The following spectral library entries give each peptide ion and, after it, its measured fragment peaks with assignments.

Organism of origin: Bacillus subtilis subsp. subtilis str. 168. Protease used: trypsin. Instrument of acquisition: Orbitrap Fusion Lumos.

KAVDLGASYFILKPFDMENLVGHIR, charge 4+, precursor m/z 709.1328
482.283 100.0 [y4], 951.959 87.5, 581.352 83.3 [y5], 705.128 59.6 [parent-NH3++++ M+1], 178.280 56.7, 1070.543 47.4 [b19++],
704.877 42.5 [parent-NH3++++], 714.359 42.3 [y12++], 1014.022 33.1 [b18++ M+1], 883.981 29.3 [b16++ M+1], 808.478 27.7 [y7], 1165.625 23.6 [b11],
1127.586 23.0 [b20++ M+1], 858.374 22.1, 1278.708 21.4 [b12], 914.415 20.0, 949.001 19.8 [b17++], 199.181 19.3 [int. IL-CO],
965.024 17.6 [y16++], 1052.541 17.3 [b10], 883.478 16.7 [b16++], 1427.706 16.1 [y12], 1013.523 15.9 [b18++], 905.472 15.4 [b9],
857.870 15.3, 178.284 15.2, 778.406 14.9 [y13++], 834.950 14.8 [y14++], 705.742 14.7, 902.474 14.5 [y24+++],
694.437 14.4 [y6], 534.783 14.2 [y9++], 679.296 14.1, 896.464 13.9, 291.179 13.7 [y5++], 970.953 13.7,
752.060 13.0, 347.722 12.6 [y6++], 724.399 12.3 [b8-H2O], 742.410 11.5 [b8], 1062.529 11.0, 505.278 10.9,
1008.505 10.9, 1127.084 10.8 [b20++], 519.274 10.6 [y13+++], 793.853 10.6, 1154.601 10.3, 874.122 10.2,
414.235 10.1 [b4], 698.373 10.1, 1046.552 9.9 [y17++], 807.767 9.8, 425.262 9.8 [y3], 227.175 9.7 [int. IL],
527.319 9.5 [b5], 404.743 9.5 [y7++], 705.347 9.2 [y12-H2O++], 241.646 9.1 [y4++], 891.488 9.0 [y15++], 700.864 8.9,
1269.164 8.8, 175.119 8.7 [y1], 704.628 8.4 [parent-H2O++++], 705.778 8.3
Reliability: confident

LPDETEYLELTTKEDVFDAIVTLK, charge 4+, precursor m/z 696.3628
178.280 100.0, 759.461 79.4 [y7], 889.423 66.1 [b15++], 644.434 50.9 [y6], 460.313 41.2 [y4], 573.397 40.8 [y5],
1090.493 40.7 [b9], 938.957 37.9 [b16++], 790.934 37.0 [y14++ M+1], 453.769 35.9 [y8++], 848.367 35.6 [b7], 906.529 34.5 [y8],
813.145 34.3, 790.433 27.7 [y14++], 911.496 26.4 [y16++], 846.975 24.2 [y15++], 813.396 23.7, 692.362 22.6,
201.123 19.2 [int. VT], 178.285 17.8, 737.685 17.6, 229.118 17.2, 896.465 17.0, 961.453 16.2 [b8],
1070.006 15.3 [b18++], 788.378 15.0, 545.752 14.8, 685.305 14.4 [b6], 812.895 13.6, 361.245 13.2 [y3],
1105.523 12.5 [b19++], 677.300 12.5, 263.103 11.8 [int. FD], 739.909 11.2 [y13++], 675.331 11.1, 930.453 10.9,
932.765 10.7, 652.817 10.4, 775.380 10.3, 1203.580 9.7 [b10], 902.991 9.7 [y16-NH3++], 312.178 9.5,
925.461 9.4, 832.881 9.0, 243.134 9.0 [int. LE], 1012.994 8.8, 835.425 8.7, 788.629 8.5,
887.469 8.2, 873.118 8.2, 781.929 7.9, 602.795 7.8, 728.098 7.8, 213.160 7.8 [int. IV],
977.408 7.7, 287.202 7.6 [y5++], 713.674 7.6, 787.417 7.6, 781.070 7.6, 602.293 7.5,
328.187 7.3, 808.402 7.3, 692.615 7.3, 831.357 7.2
Reliability: probable
Also possible: PLDETEYLELTTKEDVFDAIVTLK [unlikely]

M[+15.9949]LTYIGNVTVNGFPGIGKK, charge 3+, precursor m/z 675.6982
824.499 100.0, 600.806 60.3, 327.166 55.9, 883.488 55.0 [y17++ M+1], 178.280 47.9, 882.986 45.9 [y17++],
1023.603 43.9, 233.132 41.4 [a2], 710.456 39.6, 669.697 36.3 [parent-H2O+++], 1022.600 35.9, 978.574 35.2,
261.127 33.9 [b2], 611.388 29.0, 523.769 27.3, 917.520 26.8 [y9], 832.463 26.1 [y16++], 599.388 24.1 [y6],
654.702 23.4 [parent-CH4SO+++ M+1], 498.304 20.8, 694.389 19.8 [y14++], 226.119 18.9, 821.419 18.8, 621.303 18.3,
1046.530 17.2, 720.371 15.5, 654.367 15.4 [parent-CH4SO+++], 1117.637 14.9 [y11], 750.930 13.1 [y15++], 1016.590 10.3 [y10],
568.806 10.2, 663.041 9.9, 362.174 9.6 [b3], 638.322 9.6 [b5], 982.531 8.8, 169.133 8.2,
669.368 8.1, 940.029 8.0, 1103.552 7.5, 212.103 7.5, 171.113 7.3, 463.230 7.3,
489.791 7.3, 664.025 7.2, 995.608 7.2, 481.277 7.2, 310.139 7.1, 592.302 6.9,
591.801 6.8, 994.607 6.4, 657.826 6.3, 666.377 6.2, 873.982 6.2 [y17-H2O++], 155.081 6.2,
1200.604 6.1, 796.504 5.9, 496.250 5.5, 309.156 5.5, 507.227 5.5 [b4-H2O], 1005.591 5.4,
809.386 5.3 [b7], 1136.605 5.3, 949.476 5.3, 172.072 5.3
Reliability: confident